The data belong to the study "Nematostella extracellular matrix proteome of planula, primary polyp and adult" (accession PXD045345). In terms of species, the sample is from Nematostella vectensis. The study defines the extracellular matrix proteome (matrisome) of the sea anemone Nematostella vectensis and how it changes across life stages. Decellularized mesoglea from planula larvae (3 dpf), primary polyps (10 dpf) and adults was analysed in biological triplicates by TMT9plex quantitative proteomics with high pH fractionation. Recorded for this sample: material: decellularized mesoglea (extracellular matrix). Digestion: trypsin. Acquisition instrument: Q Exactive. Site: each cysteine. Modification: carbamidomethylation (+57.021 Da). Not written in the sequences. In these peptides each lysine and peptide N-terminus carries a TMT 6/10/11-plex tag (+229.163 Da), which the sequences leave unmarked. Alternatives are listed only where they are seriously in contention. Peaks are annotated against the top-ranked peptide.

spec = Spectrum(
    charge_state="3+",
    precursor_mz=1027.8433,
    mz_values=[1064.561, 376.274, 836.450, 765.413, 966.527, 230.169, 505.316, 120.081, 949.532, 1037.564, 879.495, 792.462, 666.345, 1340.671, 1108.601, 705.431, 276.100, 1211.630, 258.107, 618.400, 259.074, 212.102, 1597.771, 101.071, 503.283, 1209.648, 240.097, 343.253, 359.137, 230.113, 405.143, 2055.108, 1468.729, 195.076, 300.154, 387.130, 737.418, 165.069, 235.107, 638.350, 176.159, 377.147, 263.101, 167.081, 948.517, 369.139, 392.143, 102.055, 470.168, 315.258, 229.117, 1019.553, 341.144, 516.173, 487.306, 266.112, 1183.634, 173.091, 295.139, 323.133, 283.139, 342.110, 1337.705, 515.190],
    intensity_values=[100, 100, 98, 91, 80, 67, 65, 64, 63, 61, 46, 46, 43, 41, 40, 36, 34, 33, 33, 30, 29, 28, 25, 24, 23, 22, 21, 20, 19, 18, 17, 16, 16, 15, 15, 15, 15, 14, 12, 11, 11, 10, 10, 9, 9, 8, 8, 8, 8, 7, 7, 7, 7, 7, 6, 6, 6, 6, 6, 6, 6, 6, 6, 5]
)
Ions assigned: {"b7": 1064.56, "y1": 376.27, "b5": 836.45, "b4": 765.41, "y7": 966.53, "tag ion": 230.17, "y2": 505.32, "F immonium": 120.08, "b6": 949.53, "y8": 1037.56, "y6": 879.50, "y5": 792.46, "b3": 666.35, "b9": 1340.67, "y9": 1108.60, "y4": 705.43, "internal M(ox)Q": 276.10, "b8": 1211.63, "internal EQ": 258.11, "y3": 618.40, "internal QT-18": 212.10, "b11": 1597.77, "Q immonium": 101.07, "b2": 503.28, "y10": 1209.65, "internal EQ-18": 240.10, "b1": 343.25, "internal M(ox)QT-18": 359.14, "internal QT": 230.11, "internal QEM(ox)": 405.14, "b10": 1468.73, "internal ALD": 300.15, "internal QEM(ox)-18": 387.13, "a4": 737.42, "internal DF-28": 235.11, "a3": 638.35, "internal M(ox)QT": 377.15, "internal DF": 263.10, "y7-18": 948.52, "internal DFE": 392.14, "E immonium": 102.06, "a1": 315.26, "internal LD": 229.12, "y8-18": 1019.55, "y2-18": 487.31, "a8": 1183.63, "internal TA": 173.09, "y11": 1337.71}
Suggested sequence: LCYVALDFEQEM(ox)QTAASSSSLEK
Confidence: 55%
Also possible: LCYVALDFEQEM(ox)QTAASSSSIEK 40%
Precursor neutral mass: 3080.508 Da